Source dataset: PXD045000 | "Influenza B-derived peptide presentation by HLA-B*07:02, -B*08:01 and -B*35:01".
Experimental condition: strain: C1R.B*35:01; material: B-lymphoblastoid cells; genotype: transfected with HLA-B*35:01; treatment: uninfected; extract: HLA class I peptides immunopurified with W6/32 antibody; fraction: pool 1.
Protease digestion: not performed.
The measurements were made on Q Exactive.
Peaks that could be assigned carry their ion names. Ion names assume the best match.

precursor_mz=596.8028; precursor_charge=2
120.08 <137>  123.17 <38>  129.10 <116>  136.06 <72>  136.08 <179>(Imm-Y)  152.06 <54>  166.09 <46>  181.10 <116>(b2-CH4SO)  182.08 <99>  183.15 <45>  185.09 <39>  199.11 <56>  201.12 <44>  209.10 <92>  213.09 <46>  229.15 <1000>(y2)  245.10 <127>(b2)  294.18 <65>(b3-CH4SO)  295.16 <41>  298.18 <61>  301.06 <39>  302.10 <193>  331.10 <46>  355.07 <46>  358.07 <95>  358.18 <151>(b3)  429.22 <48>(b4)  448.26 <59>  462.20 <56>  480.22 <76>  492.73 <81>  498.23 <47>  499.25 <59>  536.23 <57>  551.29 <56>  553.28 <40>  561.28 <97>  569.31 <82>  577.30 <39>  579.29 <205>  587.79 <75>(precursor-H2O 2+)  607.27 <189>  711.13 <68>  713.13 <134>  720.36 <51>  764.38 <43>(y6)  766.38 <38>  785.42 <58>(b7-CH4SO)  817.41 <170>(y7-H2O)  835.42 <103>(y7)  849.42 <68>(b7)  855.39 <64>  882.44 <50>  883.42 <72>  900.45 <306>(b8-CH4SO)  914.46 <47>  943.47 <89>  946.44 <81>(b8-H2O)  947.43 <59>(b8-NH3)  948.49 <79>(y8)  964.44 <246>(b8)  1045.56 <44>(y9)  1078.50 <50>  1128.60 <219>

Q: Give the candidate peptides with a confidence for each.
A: M[Oxidation]PIAKEYDPL
Certainty: secure, 99%

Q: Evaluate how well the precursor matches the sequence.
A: The computed m/z is 596.7996; the error is therefore +5.4 ppm.

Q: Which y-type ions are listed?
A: y2, y6, y7, y8 and y9.